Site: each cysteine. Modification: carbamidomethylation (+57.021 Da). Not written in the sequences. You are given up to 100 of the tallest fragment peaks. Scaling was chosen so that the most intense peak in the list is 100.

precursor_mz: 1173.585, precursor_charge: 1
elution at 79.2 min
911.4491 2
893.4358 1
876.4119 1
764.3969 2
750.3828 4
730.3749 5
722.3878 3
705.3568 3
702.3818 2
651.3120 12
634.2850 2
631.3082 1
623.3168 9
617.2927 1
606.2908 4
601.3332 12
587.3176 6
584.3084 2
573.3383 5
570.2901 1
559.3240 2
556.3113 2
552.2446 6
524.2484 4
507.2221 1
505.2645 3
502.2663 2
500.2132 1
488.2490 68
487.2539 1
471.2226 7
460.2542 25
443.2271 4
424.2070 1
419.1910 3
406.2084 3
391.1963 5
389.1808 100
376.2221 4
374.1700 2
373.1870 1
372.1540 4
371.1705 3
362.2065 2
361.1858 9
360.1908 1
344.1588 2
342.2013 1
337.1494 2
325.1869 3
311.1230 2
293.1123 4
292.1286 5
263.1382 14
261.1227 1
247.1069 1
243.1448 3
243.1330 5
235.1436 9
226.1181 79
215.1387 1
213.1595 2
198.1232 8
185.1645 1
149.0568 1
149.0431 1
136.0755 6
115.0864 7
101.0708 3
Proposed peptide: VYPQYVIEY
Estimated probability: 99%
Modified residues: none
Intensity explained: 61%
Bonds covered: 6 of 8
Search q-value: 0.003
Protein's organism: Homo sapiens
Observed mass: 1172.578 Da
Fragment matches: 101.0708 = imm Q; 136.0755 = imm Y; 235.1436 = a2; 263.1382 = b2; 293.1123 = y2-H2O; 311.1230 = y2; 342.2013 = int(VIE); 360.1908 = b3; 376.2221 = int(YVI); 389.1808 = int(YPQ); 391.1963 = int(QYV); 424.2070 = y3; 460.2542 = a4; 471.2226 = b4-NH3; 488.2490 = b4; 505.2645 = y4-H2O; 552.2446 = int(YPQY); 601.3332 = int(PQYVI); 623.3168 = a5; 634.2850 = b5-NH3; 651.3120 = b5; 722.3878 = a6; 730.3749 = int(PQYVIE); 750.3828 = b6; 893.4358 = y7-H2O; 911.4491 = y7

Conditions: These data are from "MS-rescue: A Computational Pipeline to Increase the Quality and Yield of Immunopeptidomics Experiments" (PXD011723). Sample species: Homo sapiens. The sample: strain: Jurkat; material: cells; health: T-cell acute lymphoblastic leukemia; treatment: lysis with Triton X-100; dose: 0.113% (w/v); detergent concentration: high relative to critical micelle concentration; extract: HLA class I immunoprecipitation (W6/32); fraction: pooled even fractions. These are peptides measured without any protease digest. Instrument of acquisition: Orbitrap Fusion Lumos.